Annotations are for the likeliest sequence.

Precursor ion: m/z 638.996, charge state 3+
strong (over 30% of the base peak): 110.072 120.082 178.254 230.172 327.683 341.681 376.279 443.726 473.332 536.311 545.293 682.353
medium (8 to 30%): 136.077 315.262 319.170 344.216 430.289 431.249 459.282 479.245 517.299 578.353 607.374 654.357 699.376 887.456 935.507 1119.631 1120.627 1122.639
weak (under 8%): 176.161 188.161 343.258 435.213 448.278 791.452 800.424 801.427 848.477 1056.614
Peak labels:
545.293: b3
230.172: whole tag
110.072: imm(H)
341.681: b4^2
120.082: imm(F)
443.726: b6^2
682.353: b4
376.279: y1
536.311: y2
699.376: y3
887.456: y5
517.299: a3
344.216: b1
431.249: b2
136.077: imm(Y)
654.357: a4
479.245: b7^2
801.427: y4 M+1
800.424: y4
435.213: b6-NH3^2
Leading candidate: (+229.16)-NSNHFGAASTYC(+57.02)K(+229.16)
Match probability: 99%
Runners-up: none in contention
Formula: C77[13C]8H129N21[15N]2O25S; Monoisotopic mass: 1913.9460 Da; Intensity explained: 68%; Cleavages seen: 11 of 12; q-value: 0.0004; From protein: Malate dehydrogenase (Dhaf_4412, B8FVL5); Taxon: Desulfitobacterium hafniense; Observed mass: 1913.966 Da; Residues the ladder does not order: F5-G6

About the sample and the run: This one is from Desulfitobacterium hafniense DCB-2. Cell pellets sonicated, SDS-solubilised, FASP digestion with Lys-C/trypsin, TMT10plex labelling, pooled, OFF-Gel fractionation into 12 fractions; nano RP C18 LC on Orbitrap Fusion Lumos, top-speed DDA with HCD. The enzyme used for digestion was trypsin. Spectra were recorded on Orbitrap Fusion Lumos using HCD fragmentation.